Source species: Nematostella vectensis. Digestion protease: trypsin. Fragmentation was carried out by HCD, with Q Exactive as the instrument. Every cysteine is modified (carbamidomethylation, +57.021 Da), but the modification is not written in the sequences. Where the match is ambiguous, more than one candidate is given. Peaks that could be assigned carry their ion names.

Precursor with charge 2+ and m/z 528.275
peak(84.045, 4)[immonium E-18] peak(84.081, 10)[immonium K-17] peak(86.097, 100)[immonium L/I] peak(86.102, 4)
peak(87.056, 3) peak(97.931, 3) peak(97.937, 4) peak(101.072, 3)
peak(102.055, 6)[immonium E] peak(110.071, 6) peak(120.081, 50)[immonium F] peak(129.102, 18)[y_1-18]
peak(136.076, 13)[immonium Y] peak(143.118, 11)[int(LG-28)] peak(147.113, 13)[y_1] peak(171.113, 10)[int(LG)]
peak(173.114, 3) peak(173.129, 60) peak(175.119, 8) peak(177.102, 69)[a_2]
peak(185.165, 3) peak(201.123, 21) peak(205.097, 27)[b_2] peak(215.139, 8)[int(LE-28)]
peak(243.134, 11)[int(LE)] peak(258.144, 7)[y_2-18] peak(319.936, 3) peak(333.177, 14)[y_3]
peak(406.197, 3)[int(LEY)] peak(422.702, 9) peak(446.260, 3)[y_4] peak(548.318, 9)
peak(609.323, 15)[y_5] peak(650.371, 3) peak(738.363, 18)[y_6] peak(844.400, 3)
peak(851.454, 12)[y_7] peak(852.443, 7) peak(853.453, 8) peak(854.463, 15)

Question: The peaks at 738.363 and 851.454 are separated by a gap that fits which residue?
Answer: The spacing comes out at 113.091. That corresponds to leucine or isoleucine (L/I), residue mass 113.084.

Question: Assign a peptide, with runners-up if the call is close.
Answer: GFLEYLGEK, 99%